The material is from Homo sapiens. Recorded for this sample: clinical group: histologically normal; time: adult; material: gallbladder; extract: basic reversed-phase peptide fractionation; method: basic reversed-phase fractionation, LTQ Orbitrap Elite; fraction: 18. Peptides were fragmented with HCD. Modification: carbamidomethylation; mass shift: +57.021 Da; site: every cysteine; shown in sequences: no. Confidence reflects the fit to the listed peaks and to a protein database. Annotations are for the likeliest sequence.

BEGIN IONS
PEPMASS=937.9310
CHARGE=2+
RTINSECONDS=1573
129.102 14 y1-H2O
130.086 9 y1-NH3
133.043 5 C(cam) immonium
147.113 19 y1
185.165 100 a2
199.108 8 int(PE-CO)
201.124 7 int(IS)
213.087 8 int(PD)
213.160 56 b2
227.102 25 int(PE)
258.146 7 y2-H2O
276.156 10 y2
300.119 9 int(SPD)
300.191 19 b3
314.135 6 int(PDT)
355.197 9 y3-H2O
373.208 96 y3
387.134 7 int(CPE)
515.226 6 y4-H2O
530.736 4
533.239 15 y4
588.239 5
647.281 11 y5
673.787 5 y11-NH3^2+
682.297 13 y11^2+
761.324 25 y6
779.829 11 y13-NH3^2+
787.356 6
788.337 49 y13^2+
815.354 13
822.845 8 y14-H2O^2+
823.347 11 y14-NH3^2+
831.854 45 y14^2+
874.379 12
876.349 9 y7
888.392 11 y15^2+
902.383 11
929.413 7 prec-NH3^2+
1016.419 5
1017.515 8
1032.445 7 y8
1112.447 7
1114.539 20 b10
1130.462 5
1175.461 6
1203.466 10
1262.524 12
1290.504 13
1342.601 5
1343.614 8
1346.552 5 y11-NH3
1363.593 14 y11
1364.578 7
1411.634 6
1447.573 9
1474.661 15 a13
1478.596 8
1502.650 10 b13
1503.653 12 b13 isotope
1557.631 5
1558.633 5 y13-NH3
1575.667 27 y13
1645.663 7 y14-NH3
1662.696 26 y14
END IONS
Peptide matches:
* VISPDTTERN[Deamidated]NNCPEK (0.99)
Molecular formula: C75H123N23O31S
Theoretical neutral mass: 1873.8476 Da
Precursor error: -0.1 ppm
Backbone bonds with an ion: 12 of 15
From protein: Collagen alpha-2(VI) chain (COL6A2, P12110)
Location: 25-40
Neutral mass: 1873.847 Da